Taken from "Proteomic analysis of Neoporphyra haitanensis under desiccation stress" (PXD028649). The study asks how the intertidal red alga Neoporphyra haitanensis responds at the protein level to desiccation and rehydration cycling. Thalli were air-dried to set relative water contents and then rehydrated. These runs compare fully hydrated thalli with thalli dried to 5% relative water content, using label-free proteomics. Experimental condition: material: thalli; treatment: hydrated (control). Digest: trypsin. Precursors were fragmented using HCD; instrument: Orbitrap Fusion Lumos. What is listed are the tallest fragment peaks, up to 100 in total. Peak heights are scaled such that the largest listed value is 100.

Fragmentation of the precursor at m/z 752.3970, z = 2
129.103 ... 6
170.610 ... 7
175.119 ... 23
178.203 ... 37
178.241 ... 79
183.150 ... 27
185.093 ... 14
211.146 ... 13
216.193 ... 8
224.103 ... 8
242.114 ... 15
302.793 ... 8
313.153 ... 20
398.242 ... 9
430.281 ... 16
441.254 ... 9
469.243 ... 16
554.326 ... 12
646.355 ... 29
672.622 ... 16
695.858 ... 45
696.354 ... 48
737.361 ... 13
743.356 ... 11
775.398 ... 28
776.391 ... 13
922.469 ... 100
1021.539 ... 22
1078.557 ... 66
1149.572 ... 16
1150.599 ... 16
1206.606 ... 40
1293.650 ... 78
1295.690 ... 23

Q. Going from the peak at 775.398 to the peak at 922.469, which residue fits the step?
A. Peak-to-peak difference 147.071; matches phenylalanine (F), residue mass 147.068.

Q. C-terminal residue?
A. Arginine [R].

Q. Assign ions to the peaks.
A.
y1	175.119
y4	430.281
y6	646.355
y7	775.398
y8	922.469
y9	1021.539
y10	1078.557
y12	1206.606
y13	1293.650
y14(2+)	695.858
b2	211.146
a2	183.150
int. PS	185.093
int. PSG-18	224.103
int. PSG	242.114
int. PSGA	313.153
int. PSGAGV	469.243
y14(2+) 13C	696.354

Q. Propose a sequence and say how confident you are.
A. {"LPSGAGVFESEAIAR": "99%"}

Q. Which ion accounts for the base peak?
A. Peak m/z 922.469 -> y8: the last 8 residues (FESEAIAR), charge 1+.

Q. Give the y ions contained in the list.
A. y1, y4, y6, y7, y8, y9, y10, y12, y13 and y14.

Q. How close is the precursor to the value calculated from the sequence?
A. The theoretical m/z is 752.3937, which gives an error of +4.3 ppm.